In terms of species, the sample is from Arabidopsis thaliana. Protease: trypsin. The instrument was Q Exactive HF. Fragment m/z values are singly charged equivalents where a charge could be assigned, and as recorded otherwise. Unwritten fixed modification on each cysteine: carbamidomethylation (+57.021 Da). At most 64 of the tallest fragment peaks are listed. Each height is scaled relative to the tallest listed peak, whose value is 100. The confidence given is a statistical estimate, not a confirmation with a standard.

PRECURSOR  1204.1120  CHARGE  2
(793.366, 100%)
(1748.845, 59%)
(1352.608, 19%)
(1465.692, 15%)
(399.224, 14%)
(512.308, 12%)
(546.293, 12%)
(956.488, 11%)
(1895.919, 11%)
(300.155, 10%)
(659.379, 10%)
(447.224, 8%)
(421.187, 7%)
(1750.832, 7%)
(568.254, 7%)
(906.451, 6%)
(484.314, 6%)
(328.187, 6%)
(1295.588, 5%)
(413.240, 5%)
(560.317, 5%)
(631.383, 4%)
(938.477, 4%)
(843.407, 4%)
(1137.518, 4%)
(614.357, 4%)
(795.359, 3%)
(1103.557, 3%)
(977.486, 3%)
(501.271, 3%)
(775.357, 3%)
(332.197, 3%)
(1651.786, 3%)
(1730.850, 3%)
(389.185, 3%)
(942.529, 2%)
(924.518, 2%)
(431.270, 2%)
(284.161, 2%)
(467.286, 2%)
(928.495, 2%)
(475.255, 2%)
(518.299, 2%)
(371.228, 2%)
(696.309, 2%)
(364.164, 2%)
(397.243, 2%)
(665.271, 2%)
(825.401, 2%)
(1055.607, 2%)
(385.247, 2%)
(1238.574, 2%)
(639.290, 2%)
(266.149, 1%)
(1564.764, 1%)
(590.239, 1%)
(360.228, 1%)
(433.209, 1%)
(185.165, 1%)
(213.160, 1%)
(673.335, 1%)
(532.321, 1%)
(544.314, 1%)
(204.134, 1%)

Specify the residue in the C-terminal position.
Lysine (K)

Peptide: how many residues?
Peptide length = 24 residues.

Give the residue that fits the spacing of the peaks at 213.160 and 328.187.
gap=115.027; residue=aspartate (D); residue mass=115.027

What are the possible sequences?
* VLDALFPSVLGGTCAIPGAFGCGK (99%)

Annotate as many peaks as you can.
y(8) 793.366; y(18) 1748.845; y(14) 1352.608; y(15) 1465.692; b(4) 399.224; b(5) 512.308; y(19) 1895.919; internal LDA 300.155; b(6) 659.379; internal DALF 447.224; y(4) 421.187; y(5) 568.254; y(9) 906.451; a(5) 484.314; b(3) 328.187; y(13) 1295.588; internal LDAL 413.240; a(6) 631.383; y(11) 1137.518; y(10) 977.486; internal ALF 332.197; y(17) 1651.786; y(18)-H2O 1730.850; b(9) 942.529; b(9)-H2O 924.518; internal PSV 284.161; a(4) 371.228; y(7) 696.309; y(3) 364.164; internal PSVL 397.243; b(10) 1055.607; y(12) 1238.574; y(6) 639.290; internal PSV-H2O 266.149; y(16) 1564.764; internal PGAFGC 590.239; a(2) 185.165; b(2) 213.160; y(2) 204.134

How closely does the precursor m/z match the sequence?
Taking 1204.1111 as the calculated m/z, the error equals +0.8 ppm.